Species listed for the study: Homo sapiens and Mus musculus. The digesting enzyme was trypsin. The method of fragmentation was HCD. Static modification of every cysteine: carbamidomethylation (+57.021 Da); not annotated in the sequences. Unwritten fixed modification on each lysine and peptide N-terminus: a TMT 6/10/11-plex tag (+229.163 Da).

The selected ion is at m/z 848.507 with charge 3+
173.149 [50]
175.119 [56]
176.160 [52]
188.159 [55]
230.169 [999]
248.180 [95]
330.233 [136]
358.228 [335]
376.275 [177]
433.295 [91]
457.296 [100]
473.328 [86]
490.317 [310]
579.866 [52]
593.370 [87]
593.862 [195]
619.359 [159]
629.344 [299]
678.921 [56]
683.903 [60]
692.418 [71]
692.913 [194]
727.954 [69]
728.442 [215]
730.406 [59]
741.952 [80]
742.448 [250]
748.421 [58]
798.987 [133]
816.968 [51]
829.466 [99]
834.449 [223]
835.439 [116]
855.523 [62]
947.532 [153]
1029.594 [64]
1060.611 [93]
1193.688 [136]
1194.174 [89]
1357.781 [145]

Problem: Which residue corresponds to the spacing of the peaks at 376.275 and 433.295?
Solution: Difference 57.020, in line with glycine (G) (residue mass 57.021).

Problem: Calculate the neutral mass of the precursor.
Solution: By the relation M = (m/z − 1.00728) × 3, M is 2542.499 Da.

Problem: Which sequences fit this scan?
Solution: QVGN[+0.9840]VTKPTVIISQEGGK
Posterior probability: 0.95

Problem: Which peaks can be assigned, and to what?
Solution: 230.169 = tag ion; 330.233 = a1; 358.228 = b1; 376.275 = y1; 433.295 = y2; 457.296 = b2; 490.317 = y3; 593.862 = b7^2; 619.359 = y4; 629.344 = b4; 683.903 = b9-H2O^2; 692.913 = b9^2; 742.448 = b10^2; 798.987 = b11^2; 829.466 = b6; 834.449 = y6; 855.523 = b12^2; 947.532 = y7; 1060.611 = y8; 1357.781 = y11

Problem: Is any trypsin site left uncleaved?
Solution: No.

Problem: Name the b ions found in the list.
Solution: b1, b2, b4, b6, b7, b9, b10, b11 and b12.